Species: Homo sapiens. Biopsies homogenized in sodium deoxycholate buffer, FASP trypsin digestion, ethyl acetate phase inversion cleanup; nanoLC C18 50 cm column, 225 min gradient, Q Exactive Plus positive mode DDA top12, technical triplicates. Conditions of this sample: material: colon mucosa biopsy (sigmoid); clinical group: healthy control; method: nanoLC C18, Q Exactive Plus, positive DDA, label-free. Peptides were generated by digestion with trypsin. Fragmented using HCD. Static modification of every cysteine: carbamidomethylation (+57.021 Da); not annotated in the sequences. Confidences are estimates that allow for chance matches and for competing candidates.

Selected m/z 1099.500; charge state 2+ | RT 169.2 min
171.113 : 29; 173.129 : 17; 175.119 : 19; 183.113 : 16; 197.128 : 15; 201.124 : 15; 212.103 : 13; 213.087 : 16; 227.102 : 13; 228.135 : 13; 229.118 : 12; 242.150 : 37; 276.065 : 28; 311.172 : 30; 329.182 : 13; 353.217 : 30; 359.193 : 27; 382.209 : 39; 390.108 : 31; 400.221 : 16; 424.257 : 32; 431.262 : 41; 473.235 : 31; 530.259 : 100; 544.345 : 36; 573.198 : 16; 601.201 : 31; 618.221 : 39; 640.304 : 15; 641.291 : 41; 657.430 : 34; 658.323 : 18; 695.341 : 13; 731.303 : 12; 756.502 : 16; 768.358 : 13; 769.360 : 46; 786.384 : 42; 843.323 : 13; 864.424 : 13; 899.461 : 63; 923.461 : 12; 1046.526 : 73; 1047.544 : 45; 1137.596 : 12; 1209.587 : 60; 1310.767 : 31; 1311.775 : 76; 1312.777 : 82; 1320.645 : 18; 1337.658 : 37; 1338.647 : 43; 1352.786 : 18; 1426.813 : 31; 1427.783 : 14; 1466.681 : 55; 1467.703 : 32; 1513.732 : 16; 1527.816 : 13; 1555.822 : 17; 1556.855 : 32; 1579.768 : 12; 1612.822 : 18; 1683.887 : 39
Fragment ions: 359.193 y3 | 473.235 y5 | 530.259 y6 | 658.323 y7 | 786.384 y8 | 899.461 y9 | 1046.526 y10 | 1209.587 y11 | 1337.658 y12 | 1466.681 y13 | 1579.768 y14 | 229.118 b2 | 618.221 b5 | 731.303 b6 | 640.304 y7-H2O | 641.291 y7-NH3 | 768.358 y8-H2O | 769.360 y8-NH3 | 1320.645 y12-NH3 | 601.201 b5-NH3 | 843.323 b7-NH3 | 201.124 a2 | 212.103 internal GGP | 213.087 internal PD | 228.135 internal NL | 242.150 internal IQ | 276.065 internal DC | 390.108 internal CDN
Match: IDCDNLEQYFIQQGGGPDK with an M+1 precursor
Conf.: 90%
Lower-ranked matches: n/a
Modifications: only the fixed ones; Theoretical neutral mass: 2195.9793 Da; Explained intensity: 48%; Protein match: ATP-dependent RNA helicase DDX1 (DDX1, Q92499); Protein's organism: Homo sapiens; Residues whose order the peaks leave open: I1-D2, C3-N5, P17-K19